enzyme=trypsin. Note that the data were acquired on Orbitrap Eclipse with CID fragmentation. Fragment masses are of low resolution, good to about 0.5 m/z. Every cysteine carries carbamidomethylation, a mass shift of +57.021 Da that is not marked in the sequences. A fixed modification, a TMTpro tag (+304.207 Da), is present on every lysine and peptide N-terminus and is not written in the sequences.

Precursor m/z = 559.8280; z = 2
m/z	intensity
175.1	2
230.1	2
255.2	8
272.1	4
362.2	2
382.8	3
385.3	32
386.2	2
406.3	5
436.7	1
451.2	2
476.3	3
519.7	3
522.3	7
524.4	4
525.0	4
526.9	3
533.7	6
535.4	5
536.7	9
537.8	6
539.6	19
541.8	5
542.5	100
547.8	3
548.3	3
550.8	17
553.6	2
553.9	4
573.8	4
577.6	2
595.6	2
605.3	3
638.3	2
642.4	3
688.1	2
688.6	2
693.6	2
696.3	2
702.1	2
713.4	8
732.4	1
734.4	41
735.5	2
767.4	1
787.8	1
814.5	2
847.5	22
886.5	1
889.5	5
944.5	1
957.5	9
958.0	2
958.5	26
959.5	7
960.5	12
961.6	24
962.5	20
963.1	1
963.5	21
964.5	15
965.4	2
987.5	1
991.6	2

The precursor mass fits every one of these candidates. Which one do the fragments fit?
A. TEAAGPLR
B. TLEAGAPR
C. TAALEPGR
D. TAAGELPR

Answer: D
Matching b and y ions: 7 for A, 7 for B, 6 for C and 11 for D.

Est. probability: 99%
Identified fragments:
* 175.1 = y1
* 255.2 = y2-NH3
* 272.1 = y2
* 385.3 = y3
* 386.2 = y3 13C
* 406.3 = b1
* 548.3 = b3
* 550.8 = parent-H2O^2
* 605.3 = b4
* 642.4 = y6
* 713.4 = y7
* 734.4 = b5
* 735.5 = b5 13C
* 847.5 = b6